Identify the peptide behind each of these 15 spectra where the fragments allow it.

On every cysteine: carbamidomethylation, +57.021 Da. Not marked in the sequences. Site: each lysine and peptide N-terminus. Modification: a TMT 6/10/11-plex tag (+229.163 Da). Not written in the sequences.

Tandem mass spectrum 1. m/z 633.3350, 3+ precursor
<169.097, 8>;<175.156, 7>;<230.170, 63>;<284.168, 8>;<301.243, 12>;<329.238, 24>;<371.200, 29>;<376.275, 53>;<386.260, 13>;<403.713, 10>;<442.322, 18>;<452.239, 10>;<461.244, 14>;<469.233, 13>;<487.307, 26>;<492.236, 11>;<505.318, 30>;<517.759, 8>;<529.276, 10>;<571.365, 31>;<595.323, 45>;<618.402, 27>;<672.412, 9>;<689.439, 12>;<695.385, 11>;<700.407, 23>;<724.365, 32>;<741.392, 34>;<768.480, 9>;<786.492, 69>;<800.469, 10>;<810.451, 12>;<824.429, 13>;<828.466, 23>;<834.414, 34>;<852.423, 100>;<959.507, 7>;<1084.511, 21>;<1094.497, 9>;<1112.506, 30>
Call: VIEEQMEPALEK + an aluminium ion in place of three protons (+23.958 Da) (site open)
Probability correct: 0.90
Ion assignments: int. PA at 169.10, intact tag at 230.17, a(1) at 301.24, b(1) at 329.24, y(1) at 376.28, b(2) at 442.32, y(2)-H2O at 487.31, y(2) at 505.32, b(3) at 595.32, y(3) at 618.40, y(4)-NH3 at 672.41, y(4) at 689.44, b(4) at 724.37, y(5)-H2O at 768.48, y(5) at 786.49, a(5) at 824.43, b(5)-H2O at 834.41, b(5) at 852.42, a(7) at 1084.51, b(7)-H2O at 1094.50, b(7) at 1112.51

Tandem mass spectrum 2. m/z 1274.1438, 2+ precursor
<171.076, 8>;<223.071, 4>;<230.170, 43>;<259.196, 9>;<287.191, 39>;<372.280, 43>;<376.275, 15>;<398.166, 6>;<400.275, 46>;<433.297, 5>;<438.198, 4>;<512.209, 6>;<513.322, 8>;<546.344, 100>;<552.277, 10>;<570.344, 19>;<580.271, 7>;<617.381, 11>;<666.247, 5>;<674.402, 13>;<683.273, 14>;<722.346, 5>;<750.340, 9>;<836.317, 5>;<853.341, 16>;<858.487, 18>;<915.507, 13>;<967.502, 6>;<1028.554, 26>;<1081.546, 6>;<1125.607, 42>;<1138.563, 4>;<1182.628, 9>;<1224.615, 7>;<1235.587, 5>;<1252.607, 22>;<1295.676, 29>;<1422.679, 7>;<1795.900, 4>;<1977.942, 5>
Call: GLP[+15.9949]GP[+15.9949]P[+15.9949]GNNGNP[+15.9949]GPP[+15.9949]GPSGAP[+15.9949]GK
Probability correct: 0.75
Next best: anything else (confidence 0.25)
Ion assignments: int. P[+15.9949]G at 171.08, intact tag at 230.17, a(1) at 259.20, b(1) at 287.19, a(2) at 372.28, y(1) at 376.28, int. P[+15.9949]P[+15.9949]GN at 398.17, b(2) at 400.28, y(2) at 433.30, int. P[+15.9949]GPP[+15.9949]G at 438.20, int. P[+15.9949]P[+15.9949]GNN at 512.21, b(3) at 513.32, y(3) at 546.34, b(4) at 570.34, y(4) at 617.38, y(5) at 674.40, y(7) at 858.49, y(8) at 915.51, b(8) at 967.50, y(9) at 1028.55, b(9) at 1081.55, y(10) at 1125.61, b(10) at 1138.56, y(11) at 1182.63, a(11) at 1224.62, b(11)-NH3 at 1235.59, b(11) at 1252.61, y(12) at 1295.68, b(13) at 1422.68, y(19) at 1977.94

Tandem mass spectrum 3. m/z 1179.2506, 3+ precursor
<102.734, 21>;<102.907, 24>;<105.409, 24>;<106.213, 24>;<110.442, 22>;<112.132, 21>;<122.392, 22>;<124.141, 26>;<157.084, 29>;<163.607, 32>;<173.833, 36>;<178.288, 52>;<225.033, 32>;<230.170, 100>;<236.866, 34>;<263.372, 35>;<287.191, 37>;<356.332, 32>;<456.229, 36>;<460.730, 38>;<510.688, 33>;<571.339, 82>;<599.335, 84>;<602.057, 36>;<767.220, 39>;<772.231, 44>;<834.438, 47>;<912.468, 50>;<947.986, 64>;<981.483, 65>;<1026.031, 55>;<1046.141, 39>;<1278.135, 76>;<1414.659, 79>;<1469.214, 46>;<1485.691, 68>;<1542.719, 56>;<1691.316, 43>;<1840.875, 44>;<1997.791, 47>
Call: GPSGAP[+15.9949]GPDGNKGEAGAVGAP[+15.9949]GSAGASGP[+15.9949]GGLP[+15.9949]GER
Probability correct: 0.35
Next best: anything else (confidence 0.65)
Ion assignments: intact tag at 230.17, b(1) at 287.19, a(5) at 571.34, b(5) at 599.34, b(16)^2 at 912.47, b(17)^2 at 947.99, b(9) at 981.48, b(19)^2 at 1026.03, y(27)^2 at 1278.14, y(16) at 1414.66, y(31)^2 at 1469.21, y(17) at 1485.69, y(18) at 1542.72, y(22) at 1840.88

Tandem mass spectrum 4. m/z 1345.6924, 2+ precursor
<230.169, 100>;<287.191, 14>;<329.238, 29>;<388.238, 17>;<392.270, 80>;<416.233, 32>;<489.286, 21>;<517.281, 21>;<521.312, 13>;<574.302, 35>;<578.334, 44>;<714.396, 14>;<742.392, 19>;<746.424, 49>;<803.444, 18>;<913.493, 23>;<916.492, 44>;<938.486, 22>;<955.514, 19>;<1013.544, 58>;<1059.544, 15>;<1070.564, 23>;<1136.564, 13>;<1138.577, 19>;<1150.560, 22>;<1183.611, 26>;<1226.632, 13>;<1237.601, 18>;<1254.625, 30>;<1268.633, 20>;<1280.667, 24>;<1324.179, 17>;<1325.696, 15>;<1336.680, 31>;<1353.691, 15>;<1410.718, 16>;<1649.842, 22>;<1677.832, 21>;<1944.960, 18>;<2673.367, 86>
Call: not identified

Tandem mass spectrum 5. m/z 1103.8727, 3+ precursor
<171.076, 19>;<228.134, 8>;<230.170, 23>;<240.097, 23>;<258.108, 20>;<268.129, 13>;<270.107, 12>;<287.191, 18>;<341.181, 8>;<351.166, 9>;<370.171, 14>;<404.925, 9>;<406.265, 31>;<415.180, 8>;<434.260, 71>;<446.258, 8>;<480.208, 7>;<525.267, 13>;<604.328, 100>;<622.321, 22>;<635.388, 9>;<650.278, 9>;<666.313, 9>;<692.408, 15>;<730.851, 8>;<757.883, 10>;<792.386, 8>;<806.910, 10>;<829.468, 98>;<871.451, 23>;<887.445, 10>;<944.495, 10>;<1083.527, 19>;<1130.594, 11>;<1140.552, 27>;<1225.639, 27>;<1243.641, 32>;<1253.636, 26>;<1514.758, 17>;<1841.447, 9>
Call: GFP[+15.9949]GPP[+15.9949]GPDGLPGSM[+15.9949]GPP[+15.9949]GTP[+15.9949]SVDHGFLVTR
Probability correct: 0.25
Next best: GFP[+15.9949]GP[+15.9949]PGPDGLP[+15.9949]GSMGPP[+15.9949]GTP[+15.9949]SVDHGFLVTR (confidence 0.15); anything else (confidence 0.60)
The doubt is over which residue is modified.
Ion assignments, assuming the first: int. P[+15.9949]G at 171.08, intact tag at 230.17, int. P[+15.9949]GP at 268.13, int. GPD at 270.11, b(1) at 287.19, a(2) at 406.27, int. P[+15.9949]SVD at 415.18, b(2) at 434.26, int. PP[+15.9949]GPD at 480.21, b(4) at 604.33, y(11)^2 at 622.32, y(5) at 635.39, y(6) at 692.41, y(14)^2 at 757.88, y(7) at 829.47, b(7) at 871.45, y(8) at 944.50, b(9) at 1083.53, y(10) at 1130.59, b(10) at 1140.55, y(11)-H2O at 1225.64, y(11) at 1243.64, b(11) at 1253.64, y(14) at 1514.76

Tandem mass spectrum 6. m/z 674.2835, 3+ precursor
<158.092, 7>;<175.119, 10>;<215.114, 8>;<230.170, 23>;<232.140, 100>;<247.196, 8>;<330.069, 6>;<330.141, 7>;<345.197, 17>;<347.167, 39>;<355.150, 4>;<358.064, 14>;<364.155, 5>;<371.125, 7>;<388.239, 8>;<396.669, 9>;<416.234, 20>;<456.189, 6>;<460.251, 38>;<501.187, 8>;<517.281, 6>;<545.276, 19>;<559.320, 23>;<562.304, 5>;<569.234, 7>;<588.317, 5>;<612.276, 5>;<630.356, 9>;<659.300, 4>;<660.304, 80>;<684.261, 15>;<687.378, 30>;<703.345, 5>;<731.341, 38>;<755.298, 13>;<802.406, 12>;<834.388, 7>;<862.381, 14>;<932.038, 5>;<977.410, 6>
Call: no reliable match

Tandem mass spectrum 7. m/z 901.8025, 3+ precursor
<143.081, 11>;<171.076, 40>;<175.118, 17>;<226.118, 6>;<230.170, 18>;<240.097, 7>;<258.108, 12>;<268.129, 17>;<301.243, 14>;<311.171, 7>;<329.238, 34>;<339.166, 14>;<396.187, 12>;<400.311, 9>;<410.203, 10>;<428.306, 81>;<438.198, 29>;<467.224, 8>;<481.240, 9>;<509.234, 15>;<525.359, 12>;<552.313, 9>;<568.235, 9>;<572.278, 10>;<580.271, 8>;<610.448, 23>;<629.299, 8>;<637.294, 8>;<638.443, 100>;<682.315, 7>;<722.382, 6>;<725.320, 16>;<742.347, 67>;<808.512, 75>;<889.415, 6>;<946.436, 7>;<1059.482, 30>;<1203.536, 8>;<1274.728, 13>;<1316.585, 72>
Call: VVPLP[+15.9949]GPP[+15.9949]GAAGLP[+15.9949]GSP[+15.9949]GFP[+15.9949]GPQGDR
Probability correct: 0.70
Next best: anything else (confidence 0.30)
Ion assignments: int. AA at 143.08, int. P[+15.9949]G at 171.08, y(1) at 175.12, int. PQ at 226.12, intact tag at 230.17, int. P[+15.9949]GS-H2O at 240.10, int. P[+15.9949]GS at 258.11, int. P[+15.9949]GP at 268.13, a(1) at 301.24, b(1) at 329.24, int. PP[+15.9949]GA at 339.17, int. P[+15.9949]GPQ at 396.19, a(2) at 400.31, int. PP[+15.9949]GAA at 410.20, b(2) at 428.31, int. P[+15.9949]GPP[+15.9949]G at 438.20, int. PP[+15.9949]GAAG at 467.22, int. P[+15.9949]GPP[+15.9949]GA at 509.23, b(3) at 525.36, int. P[+15.9949]GPQGD at 568.24, y(5) at 572.28, a(4) at 610.45, y(6) at 629.30, b(4) at 638.44, y(7)-NH3 at 725.32, y(7) at 742.35, b(6) at 808.51, y(8) at 889.42, y(9) at 946.44, y(10) at 1059.48, y(12) at 1203.54, b(12) at 1274.73, y(13) at 1316.59

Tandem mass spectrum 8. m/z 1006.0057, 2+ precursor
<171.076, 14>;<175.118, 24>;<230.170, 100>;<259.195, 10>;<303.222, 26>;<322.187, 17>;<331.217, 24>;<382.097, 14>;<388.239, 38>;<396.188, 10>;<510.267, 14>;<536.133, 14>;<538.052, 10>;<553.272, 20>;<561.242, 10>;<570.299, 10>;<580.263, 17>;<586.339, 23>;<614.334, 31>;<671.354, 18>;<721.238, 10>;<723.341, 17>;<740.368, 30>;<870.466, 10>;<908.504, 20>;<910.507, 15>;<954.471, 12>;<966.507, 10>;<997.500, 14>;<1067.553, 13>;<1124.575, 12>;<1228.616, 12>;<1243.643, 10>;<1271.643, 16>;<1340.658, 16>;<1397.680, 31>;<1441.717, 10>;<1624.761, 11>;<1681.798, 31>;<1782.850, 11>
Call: TGPEGP[+15.9949]P[+15.9949]GLGFP[+15.9949]GPP[+15.9949]GQR
Probability correct: 0.70
Next best: anything else (confidence 0.30)
Ion assignments: int. GP[+15.9949] at 171.08, y(1) at 175.12, intact tag at 230.17, a(1) at 303.22, b(1) at 331.22, b(2) at 388.24, int. PP[+15.9949]GQ at 396.19, y(5)-NH3 at 553.27, y(5) at 570.30, a(4) at 586.34, b(4) at 614.33, b(5) at 671.35, y(7)-NH3 at 723.34, y(7) at 740.37, b(8) at 954.47, parent-NH3^2 at 997.50, b(9) at 1067.55, b(10) at 1124.58, a(11) at 1243.64, b(11) at 1271.64, y(13) at 1340.66, y(14) at 1397.68, b(13) at 1441.72

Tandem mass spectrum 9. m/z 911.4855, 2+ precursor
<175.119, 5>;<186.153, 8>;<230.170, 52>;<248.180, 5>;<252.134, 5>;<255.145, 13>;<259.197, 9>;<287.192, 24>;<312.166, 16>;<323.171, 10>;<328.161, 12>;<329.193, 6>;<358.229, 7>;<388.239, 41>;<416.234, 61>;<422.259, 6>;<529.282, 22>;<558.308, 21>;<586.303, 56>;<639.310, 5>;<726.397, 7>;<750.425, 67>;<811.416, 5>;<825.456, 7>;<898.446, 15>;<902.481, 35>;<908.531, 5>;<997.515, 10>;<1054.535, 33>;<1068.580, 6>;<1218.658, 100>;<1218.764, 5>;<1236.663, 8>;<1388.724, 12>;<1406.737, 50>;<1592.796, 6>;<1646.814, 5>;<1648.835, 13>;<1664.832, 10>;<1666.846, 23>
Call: GEP[+15.9949]GPAGSVGP[+15.9949]VGAVGPR
Probability correct: 0.75
Next best: anything else (confidence 0.25)
Ion assignments: y(1) at 175.12, intact tag at 230.17, y(2)-NH3 at 255.15, a(1) at 259.20, b(1) at 287.19, y(3)-NH3 at 312.17, y(3) at 329.19, a(2) at 388.24, b(2) at 416.23, b(3) at 529.28, a(4) at 558.31, b(4) at 586.30, b(7) at 811.42, y(9) at 825.46, b(8) at 898.45, parent-H2O^2 at 902.48, b(9) at 997.52, b(10) at 1054.54, y(12) at 1068.58, y(14)-H2O at 1218.66, y(14) at 1236.66, y(16)-H2O at 1388.72, y(16) at 1406.74

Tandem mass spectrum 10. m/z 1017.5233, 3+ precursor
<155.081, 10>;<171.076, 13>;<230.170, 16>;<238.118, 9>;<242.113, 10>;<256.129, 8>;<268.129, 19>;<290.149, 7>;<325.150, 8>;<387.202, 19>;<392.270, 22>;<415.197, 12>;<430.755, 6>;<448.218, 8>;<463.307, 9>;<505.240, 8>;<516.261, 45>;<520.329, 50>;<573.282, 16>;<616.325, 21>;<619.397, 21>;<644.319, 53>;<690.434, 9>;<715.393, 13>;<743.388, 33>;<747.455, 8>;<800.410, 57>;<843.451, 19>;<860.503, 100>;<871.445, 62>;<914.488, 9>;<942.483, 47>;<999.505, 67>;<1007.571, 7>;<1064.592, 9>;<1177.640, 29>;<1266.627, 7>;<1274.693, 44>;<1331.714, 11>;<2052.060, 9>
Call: none found

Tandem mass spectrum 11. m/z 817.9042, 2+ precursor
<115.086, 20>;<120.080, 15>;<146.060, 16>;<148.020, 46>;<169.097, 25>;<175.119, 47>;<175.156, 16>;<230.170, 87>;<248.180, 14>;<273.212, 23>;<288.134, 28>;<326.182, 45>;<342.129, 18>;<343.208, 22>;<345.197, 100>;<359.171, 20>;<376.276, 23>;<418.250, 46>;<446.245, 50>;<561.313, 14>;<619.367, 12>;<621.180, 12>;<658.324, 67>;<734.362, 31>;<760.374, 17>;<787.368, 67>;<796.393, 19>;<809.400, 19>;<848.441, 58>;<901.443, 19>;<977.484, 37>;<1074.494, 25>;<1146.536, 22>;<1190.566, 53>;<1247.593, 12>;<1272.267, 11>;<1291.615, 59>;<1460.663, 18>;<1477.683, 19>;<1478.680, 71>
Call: DTPDEPW[+3.9949]AFPAR
Probability correct: 0.90
Mass error: -0.0 ppm
Ion assignments: immonium F at 120.08, int. PA at 169.10, y(1) at 175.12, intact tag at 230.17, int. PW[+3.9949] at 288.13, y(3)-NH3 at 326.18, int. PDE at 342.13, y(3) at 343.21, b(1) at 345.20, int. PW[+3.9949]A at 359.17, a(2) at 418.25, b(2) at 446.25, y(5) at 561.31, b(4) at 658.32, y(6)-NH3 at 734.36, b(5) at 787.37, y(7) at 848.44, y(8) at 977.48, b(7) at 1074.49

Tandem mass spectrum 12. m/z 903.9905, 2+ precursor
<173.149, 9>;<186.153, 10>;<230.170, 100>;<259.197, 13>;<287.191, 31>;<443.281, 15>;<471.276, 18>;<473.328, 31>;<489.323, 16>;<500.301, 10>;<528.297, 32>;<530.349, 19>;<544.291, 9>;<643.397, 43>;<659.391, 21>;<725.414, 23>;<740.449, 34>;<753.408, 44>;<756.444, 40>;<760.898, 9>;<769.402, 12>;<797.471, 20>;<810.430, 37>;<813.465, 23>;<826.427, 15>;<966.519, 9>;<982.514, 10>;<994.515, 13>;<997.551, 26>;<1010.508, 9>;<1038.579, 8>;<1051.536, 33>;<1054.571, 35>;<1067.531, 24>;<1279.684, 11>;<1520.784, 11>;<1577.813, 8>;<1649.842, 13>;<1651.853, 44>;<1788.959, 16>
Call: GPSGPQGPSGP[+15.9949]P[+15.9949]GPK
Probability correct: 0.45
Next best: GPSGPQGP[+15.9949]SGPP[+15.9949]GPK (confidence 0.30); anything else (confidence 0.25)
The doubt is over which residue is modified.
Ion assignments, assuming the first: intact tag at 230.17, a(1) at 259.20, b(1) at 287.19, a(3) at 443.28, b(3) at 471.28, y(2) at 473.33, a(4) at 500.30, b(4) at 528.30, y(3) at 530.35, y(4) at 643.40, a(6) at 725.41, b(6) at 753.41, y(5) at 756.44, y(14)^2 at 760.90, b(7) at 810.43, y(6) at 813.47, a(9) at 966.52, b(9) at 994.52, y(8) at 997.55, b(10) at 1051.54, y(9) at 1054.57, y(11) at 1279.68, y(14) at 1520.78

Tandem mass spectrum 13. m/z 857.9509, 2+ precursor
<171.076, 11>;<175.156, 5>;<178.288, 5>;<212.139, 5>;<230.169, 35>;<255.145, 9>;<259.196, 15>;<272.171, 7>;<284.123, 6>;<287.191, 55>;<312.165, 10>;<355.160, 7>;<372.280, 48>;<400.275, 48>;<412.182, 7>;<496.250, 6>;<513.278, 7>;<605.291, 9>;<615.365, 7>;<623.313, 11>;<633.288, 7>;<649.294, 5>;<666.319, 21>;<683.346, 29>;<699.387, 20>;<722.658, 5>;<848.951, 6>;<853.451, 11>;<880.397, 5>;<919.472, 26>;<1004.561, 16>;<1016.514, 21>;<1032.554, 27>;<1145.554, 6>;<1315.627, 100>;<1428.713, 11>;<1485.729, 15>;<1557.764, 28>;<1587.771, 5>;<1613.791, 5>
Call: no reliable match

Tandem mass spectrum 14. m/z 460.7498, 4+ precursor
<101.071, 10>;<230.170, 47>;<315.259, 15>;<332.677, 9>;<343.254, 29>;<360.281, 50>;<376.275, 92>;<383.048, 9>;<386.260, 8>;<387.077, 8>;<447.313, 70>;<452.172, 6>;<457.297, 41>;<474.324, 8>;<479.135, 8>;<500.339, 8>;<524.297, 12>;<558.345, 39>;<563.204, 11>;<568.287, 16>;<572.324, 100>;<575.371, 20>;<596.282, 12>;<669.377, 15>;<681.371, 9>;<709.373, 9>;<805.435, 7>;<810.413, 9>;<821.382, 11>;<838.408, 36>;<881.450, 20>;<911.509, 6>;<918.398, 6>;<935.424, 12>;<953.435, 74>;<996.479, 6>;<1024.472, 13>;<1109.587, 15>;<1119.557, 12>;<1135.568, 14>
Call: LNDLEDALQQAK, carrying an aluminium ion in place of three protons (+23.958 Da) at an undetermined site
Probability correct: 0.90
Ion assignments: immonium Q at 101.07, intact tag at 230.17, a(1) at 315.26, b(1) at 343.25, y(1) at 376.28, y(2) at 447.31, b(2) at 457.30, y(3)-NH3 at 558.35, b(3) at 572.32, y(3) at 575.37, a(5) at 810.41, b(5)-NH3 at 821.38, b(5) at 838.41, b(6)-H2O at 935.42, b(6) at 953.44, a(7) at 996.48, b(7) at 1024.47

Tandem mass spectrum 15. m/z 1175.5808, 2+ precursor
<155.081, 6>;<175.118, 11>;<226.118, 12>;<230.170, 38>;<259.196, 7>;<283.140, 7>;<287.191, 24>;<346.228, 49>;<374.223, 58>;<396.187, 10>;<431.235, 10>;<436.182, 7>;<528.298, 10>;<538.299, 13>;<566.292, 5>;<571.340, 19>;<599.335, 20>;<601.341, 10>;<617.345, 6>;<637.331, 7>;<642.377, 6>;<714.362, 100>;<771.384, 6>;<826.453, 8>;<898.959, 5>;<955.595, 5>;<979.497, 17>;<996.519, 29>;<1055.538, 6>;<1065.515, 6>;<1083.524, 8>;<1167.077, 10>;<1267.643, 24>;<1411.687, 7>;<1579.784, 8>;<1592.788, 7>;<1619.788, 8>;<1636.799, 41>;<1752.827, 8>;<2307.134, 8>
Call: GSPGADGPAGSP[+15.9949]GTP[+15.9949]GPQGIAGQR
Probability correct: 0.70
Next best: anything else (confidence 0.30)
Ion assignments: int. PG at 155.08, y(1) at 175.12, int. PQ at 226.12, intact tag at 230.17, a(1) at 259.20, int. GPQ at 283.14, b(1) at 287.19, a(2) at 346.23, b(2) at 374.22, int. P[+15.9949]GPQ at 396.19, y(4) at 431.24, b(4) at 528.30, int. P[+15.9949]GPQGI at 566.29, a(5) at 571.34, b(5) at 599.34, y(6) at 601.34, b(6) at 714.36, b(7) at 771.38, y(8) at 826.45, y(10)-NH3 at 979.50, y(10) at 996.52, a(11) at 1055.54, b(11)-H2O at 1065.52, b(11) at 1083.52, parent-NH3^2 at 1167.08, y(13) at 1267.64, y(15) at 1411.69, y(17) at 1579.78, y(18)-NH3 at 1619.79, y(18) at 1636.80

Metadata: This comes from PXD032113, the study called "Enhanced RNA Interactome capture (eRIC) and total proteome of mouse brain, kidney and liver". The biological source of the sample is Mus musculus. Proteolytic enzyme: trypsin. The peptides were measured on Orbitrap Fusion Lumos.